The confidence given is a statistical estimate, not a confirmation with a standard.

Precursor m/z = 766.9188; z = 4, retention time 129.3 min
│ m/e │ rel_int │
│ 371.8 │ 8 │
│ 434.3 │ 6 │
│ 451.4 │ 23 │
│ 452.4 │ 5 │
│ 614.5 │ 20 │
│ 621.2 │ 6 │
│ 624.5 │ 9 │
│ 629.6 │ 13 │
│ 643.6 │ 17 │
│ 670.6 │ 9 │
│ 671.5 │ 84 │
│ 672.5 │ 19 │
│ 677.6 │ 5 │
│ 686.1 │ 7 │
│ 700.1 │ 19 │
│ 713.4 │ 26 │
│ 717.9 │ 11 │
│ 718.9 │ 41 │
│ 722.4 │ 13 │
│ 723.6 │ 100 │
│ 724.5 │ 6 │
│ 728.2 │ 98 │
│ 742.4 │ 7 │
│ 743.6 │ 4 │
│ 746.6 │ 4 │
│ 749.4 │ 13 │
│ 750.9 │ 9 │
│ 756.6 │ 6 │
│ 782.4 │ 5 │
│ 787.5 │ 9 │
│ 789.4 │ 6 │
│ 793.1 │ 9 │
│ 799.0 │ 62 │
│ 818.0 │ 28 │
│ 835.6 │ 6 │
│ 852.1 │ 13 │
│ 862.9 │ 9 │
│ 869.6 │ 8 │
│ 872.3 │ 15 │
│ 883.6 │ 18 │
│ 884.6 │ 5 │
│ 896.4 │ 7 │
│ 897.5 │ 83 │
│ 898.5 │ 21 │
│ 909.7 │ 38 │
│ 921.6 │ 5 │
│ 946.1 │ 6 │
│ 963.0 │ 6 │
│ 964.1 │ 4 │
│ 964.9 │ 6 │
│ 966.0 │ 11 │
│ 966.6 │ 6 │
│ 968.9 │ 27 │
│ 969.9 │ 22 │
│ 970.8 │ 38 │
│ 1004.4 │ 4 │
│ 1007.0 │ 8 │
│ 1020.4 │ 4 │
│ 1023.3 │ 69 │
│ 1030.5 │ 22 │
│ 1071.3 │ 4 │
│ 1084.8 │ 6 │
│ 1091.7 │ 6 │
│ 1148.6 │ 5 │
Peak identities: y13+++ = 723.6, b13+++ = 728.2, y3+ = 671.5, b5+ = 897.5, b12++ = 1023.3, b15+++ = 799.0, b10++ = 909.7, b16+++ = 818.0, y1+ = 451.4, b5+ 13C = 898.5, y2+ = 614.5, y3+ 13C = 672.5, y5+ = 883.6, b9++ = 852.1, b11++ = 966.0, y8++ = 624.5, b8++ = 787.5, b13++ = 1091.7, y13++ = 1084.8, y1+ 13C = 452.4, y5+ 13C = 884.6, b4+ = 782.4, y10++ = 746.6
Assignment: (+304.21)-EQGYDPFK(+304.21)EDLNHLVGYK(+304.21)
P(correct): 99%
Mods: a TMTpro tag on the N-terminus, a TMTpro tag on K8 and a TMTpro tag on K18; Calculated mass: 3063.6487 Da; Error: -0.9 ppm; Bond coverage: 11 of 17; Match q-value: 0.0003; Order not fixed by the main ion series: E1-Y4, P6-K8, L14-V15

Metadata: The sample was obtained from Homo sapiens. The sample: strain: HEK293T; material: cell lysate, soluble fraction after heating; treatment: thermal gradient 42-62 °C (PISA); fraction: 3. The protease used was trypsin. Spectra were acquired by CID fragmentation; the instrument was Orbitrap Eclipse. Low-resolution MS/MS; allow 0.5 m/z on fragment masses.